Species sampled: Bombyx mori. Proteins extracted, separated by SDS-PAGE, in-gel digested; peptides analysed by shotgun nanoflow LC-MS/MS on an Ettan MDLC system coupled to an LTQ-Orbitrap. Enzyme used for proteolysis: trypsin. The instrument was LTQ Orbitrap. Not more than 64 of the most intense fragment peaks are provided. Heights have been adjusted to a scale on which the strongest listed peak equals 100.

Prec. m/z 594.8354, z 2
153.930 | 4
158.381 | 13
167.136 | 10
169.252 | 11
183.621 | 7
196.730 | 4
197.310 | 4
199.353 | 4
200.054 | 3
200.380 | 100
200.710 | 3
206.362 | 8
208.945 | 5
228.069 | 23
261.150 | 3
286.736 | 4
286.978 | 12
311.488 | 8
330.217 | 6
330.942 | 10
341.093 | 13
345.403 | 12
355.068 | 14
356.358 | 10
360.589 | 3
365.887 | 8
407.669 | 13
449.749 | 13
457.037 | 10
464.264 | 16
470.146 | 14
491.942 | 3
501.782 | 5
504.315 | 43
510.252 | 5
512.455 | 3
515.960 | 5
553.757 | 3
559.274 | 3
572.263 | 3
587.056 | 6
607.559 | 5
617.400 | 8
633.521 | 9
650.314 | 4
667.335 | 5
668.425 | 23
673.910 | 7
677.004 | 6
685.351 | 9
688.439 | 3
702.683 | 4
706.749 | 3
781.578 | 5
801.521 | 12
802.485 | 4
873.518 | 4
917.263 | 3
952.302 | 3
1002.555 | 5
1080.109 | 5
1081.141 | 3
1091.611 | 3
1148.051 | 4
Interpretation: SVEANAIPLFK (confidence 99%)
Calculated mass: 1187.6550 Da; Precursor error: +1.0 ppm; Intensity explained: 15%; Bond coverage: 6 of 10; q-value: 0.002; Protein: Uncharacterized protein (A0A8R1WF36); Protein positions: 41-51; Species: Bombyx mori; Specificity: one end was not made by the enzyme; Stretches of unproven order: S1-V2, P8-K11
Assigned peaks: 501.782 = y9++ | 504.315 = y4+ | 572.263 = b6+ | 617.400 = y5+ | 667.335 = b7-H2O+ | 685.351 = b7+ | 688.439 = y6+ | 802.485 = y7+ | 873.518 = y8+ | 1002.555 = y9+